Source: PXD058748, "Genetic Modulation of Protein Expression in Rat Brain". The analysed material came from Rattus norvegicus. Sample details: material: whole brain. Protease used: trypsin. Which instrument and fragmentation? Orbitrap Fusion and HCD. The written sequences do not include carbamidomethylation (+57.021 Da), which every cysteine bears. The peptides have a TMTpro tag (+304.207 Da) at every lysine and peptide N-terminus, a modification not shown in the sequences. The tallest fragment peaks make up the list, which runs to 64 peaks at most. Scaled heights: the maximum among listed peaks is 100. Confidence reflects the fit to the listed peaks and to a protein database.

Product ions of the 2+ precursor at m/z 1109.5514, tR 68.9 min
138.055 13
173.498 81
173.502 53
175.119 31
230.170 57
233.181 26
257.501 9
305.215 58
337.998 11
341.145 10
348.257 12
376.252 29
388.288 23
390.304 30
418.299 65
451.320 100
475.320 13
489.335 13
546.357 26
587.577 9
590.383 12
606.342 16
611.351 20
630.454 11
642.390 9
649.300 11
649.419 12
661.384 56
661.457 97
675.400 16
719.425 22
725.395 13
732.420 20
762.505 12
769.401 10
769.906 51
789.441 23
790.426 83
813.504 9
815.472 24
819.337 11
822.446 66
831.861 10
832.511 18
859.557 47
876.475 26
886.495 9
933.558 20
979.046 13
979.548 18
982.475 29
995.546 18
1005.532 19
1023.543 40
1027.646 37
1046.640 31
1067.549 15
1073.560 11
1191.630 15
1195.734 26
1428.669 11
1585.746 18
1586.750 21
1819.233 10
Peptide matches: {"LGAEDPWYCPNCK": "99%"}
Modifications: only the fixed ones | Formula: C86[13C]14H150N20[15N]4O28S2 | Monoisotopic mass: 2217.0844 Da | Share of listed intensity explained: 31% | Backbone bonds with an ion: 11 of 12 | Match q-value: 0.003 | Protein: Ubiquitin carboxyl-terminal hydrolase 15 (Usp15, Q9R085) | Order not fixed by the main ion series: P6-W7
Fragment annotation:
m/z 451.320: y_1
m/z 611.351: y_2
m/z 725.395: y_3
m/z 822.446: y_4
m/z 982.475: y_5
m/z 1428.669: y_8
m/z 418.299: b_1
m/z 475.320: b_2
m/z 546.357: b_3
m/z 675.400: b_4
m/z 790.426: b_5
m/z 1073.560: b_7
m/z 390.304: a_1
m/z 305.215: whole tag